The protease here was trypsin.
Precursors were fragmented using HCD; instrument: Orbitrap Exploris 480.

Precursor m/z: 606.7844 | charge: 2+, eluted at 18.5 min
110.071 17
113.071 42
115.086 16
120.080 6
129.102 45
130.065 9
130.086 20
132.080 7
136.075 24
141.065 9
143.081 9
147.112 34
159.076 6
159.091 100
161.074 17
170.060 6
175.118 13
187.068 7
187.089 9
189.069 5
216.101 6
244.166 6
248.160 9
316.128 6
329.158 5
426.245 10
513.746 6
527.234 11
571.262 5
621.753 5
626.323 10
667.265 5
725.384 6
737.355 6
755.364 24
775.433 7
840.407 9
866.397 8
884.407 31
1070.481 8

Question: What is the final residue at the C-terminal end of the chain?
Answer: Lysine (K)

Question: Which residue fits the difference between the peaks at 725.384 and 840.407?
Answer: Observed 115.023, residue mass 115.027, matched to aspartate (D).

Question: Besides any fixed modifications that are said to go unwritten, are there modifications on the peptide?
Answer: No, none to report.

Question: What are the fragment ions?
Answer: y1 +K = 147.112, y2 +T = 248.160, y6 = 725.384, y7 +D = 840.407, y8^2 +W = 513.746, y9^2 +D = 571.262, b2 +AD = 187.068, y1-H2O = 129.102, y1-NH3 = 130.086, a2 = 159.076, imm(Y) = 136.075, imm(W) = 159.091

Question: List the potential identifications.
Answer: ADWDKDAYTK (high)